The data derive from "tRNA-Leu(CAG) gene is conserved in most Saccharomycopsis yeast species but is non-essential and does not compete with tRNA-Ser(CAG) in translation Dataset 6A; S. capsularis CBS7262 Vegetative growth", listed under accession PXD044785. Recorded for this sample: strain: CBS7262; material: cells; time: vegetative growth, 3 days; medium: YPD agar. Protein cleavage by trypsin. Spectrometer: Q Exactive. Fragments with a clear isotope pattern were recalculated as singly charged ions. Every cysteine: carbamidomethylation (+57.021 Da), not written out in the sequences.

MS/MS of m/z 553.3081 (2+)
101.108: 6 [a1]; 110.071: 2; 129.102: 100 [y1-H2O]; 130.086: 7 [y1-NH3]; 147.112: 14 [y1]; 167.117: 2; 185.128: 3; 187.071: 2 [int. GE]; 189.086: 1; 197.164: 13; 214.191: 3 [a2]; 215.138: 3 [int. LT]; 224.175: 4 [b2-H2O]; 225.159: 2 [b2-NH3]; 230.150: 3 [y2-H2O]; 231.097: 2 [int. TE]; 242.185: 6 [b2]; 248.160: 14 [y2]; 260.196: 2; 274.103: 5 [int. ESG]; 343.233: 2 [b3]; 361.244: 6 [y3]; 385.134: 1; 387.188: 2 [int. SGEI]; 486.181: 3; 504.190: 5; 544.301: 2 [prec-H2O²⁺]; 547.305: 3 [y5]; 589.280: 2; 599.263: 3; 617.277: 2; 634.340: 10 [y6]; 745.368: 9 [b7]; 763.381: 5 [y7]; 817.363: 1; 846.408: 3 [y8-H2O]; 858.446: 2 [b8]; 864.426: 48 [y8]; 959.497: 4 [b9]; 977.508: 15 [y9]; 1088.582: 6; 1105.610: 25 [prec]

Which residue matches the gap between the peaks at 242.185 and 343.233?
gap=101.048; residue=threonine (T); residue mass=101.048

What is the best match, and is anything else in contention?
1) KLTESGEITK | almost certain

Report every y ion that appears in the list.
y1, y2, y3, y5, y6, y7, y8 and y9.

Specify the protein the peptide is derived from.
H/ACA ribonucleoprotein complex subunit NOP10 (DASC09_014560, A0AAV5QHG3, Saccharomycopsis crataegensis), residues 19 to 28.

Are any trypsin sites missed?
The peptide has 1, after K1.